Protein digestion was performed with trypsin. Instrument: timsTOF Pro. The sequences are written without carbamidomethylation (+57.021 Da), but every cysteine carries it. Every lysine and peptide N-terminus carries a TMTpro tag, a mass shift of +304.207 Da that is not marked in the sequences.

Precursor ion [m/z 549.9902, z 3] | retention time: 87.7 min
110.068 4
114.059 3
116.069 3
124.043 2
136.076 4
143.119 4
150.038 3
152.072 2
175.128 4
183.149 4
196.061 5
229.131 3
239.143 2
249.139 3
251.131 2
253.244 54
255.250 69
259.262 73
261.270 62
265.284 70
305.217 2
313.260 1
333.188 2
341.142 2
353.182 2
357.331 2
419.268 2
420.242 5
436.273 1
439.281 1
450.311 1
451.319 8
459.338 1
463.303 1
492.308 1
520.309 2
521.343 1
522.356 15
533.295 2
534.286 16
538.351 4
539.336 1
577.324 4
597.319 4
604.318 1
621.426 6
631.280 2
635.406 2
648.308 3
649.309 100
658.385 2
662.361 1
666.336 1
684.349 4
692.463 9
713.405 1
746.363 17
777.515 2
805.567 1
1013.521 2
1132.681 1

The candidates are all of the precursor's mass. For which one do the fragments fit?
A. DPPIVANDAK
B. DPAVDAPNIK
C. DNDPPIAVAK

C, which is DNDPPIAVAK. In terms of matched b and y ions, the counts are 3 for A, 2 for B and 8 for C.

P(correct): 99%
Ion assignments: 305.217 (cleaved tag); 420.242 (b1); 451.319 (y1); 522.356 (y2); 534.286 (b2); 621.426 (y3); 649.309 (b3); 692.463 (y4); 746.363 (b4)